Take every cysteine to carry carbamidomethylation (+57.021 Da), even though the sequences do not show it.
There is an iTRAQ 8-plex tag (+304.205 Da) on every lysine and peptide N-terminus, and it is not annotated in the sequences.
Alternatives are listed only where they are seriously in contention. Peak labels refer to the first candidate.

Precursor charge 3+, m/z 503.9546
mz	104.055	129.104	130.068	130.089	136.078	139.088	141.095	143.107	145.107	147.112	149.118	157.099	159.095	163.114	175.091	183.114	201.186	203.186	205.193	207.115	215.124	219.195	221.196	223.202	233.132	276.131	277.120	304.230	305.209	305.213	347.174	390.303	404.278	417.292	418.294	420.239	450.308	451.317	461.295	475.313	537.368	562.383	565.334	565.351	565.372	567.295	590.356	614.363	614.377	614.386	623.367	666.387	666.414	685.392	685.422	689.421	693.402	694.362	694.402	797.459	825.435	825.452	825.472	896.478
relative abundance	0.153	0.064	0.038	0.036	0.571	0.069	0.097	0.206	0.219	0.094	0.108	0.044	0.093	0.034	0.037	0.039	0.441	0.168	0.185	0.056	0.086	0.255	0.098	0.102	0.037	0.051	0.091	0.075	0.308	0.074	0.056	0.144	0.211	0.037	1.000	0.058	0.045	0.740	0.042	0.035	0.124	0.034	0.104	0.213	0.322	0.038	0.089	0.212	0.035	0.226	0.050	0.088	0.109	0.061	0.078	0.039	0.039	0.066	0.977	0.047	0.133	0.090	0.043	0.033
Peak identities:
- 451.317: y1
- 614.377: y2
- 685.422: y3
- 418.294: b1
- 565.372: b2
- 694.402: b3
- 825.452: b4
- 896.478: b5
- 390.303: a1
- 537.368: a2
- 666.414: a3
- 104.055: imm(M)
- 136.078: imm(Y)
- 305.213: cleaved tag
Matches: {"LFEMAYK": 0.99}
Chemical formula: C57[13C]14H112N14[15N]2O17S; Calculated monoisotopic mass: 1508.8522 Da; Precursor error: -6.8 ppm; Explained intensity: 47%; Bonds covered: 6 of 6; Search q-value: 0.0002; Organism: Felis catus

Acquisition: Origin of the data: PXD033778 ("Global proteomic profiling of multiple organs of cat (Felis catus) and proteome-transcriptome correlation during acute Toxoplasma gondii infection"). Taxonomy: Felis catus. Experimental condition: time: 7 days post-infection. Proteins were proteolysed with trypsin. The instrument used was TripleTOF 5600.